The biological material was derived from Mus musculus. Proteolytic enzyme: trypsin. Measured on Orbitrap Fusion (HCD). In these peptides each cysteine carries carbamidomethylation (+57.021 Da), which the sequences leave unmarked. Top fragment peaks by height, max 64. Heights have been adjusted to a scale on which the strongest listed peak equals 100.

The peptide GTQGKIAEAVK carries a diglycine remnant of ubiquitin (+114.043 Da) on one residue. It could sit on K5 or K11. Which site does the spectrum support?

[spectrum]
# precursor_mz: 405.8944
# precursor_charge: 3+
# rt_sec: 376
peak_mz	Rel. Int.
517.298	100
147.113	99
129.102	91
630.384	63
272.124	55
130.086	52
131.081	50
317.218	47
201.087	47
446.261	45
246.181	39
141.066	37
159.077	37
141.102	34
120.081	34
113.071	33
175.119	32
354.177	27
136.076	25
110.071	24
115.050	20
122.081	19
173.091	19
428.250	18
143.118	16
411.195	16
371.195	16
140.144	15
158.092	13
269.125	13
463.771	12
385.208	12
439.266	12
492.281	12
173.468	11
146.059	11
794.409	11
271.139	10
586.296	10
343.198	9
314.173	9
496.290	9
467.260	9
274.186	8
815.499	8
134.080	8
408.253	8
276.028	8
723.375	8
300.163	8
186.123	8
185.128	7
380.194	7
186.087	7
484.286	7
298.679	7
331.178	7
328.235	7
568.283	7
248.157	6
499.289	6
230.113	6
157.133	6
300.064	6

The fragment evidence, y1 at 147.113, y5 at 517.298 and y6 at 630.384, agrees with K5 but not with K11. With the modification at K5, the peptide reads GTQGK(gg)IAEAVK.

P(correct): 99%
Assignments: 147.113 (y1) | 246.181 (y2) | 317.218 (y3) | 446.261 (y4) | 517.298 (y5) | 630.384 (y6) | 159.077 (b2) | 586.296 (b5) | 129.102 (y1-H2O) | 130.086 (y1-NH3) | 428.250 (y4-H2O) | 499.289 (y5-H2O) | 141.066 (b2-H2O) | 269.125 (b3-H2O) | 568.283 (b5-H2O) | 131.081 (a2) | 157.133 (internal IA-CO) | 158.092 (internal QG-CO) | 173.091 (internal AE-CO) | 185.128 (internal IA) | 186.087 (internal QG) | 201.087 (internal AE) | 230.113 (internal TQ) | 272.124 (internal AEA) | 314.173 (internal IAE) | 371.195 (internal AEAV) | 385.208 (internal IAEA) | 484.286 (internal GK(gg)IA)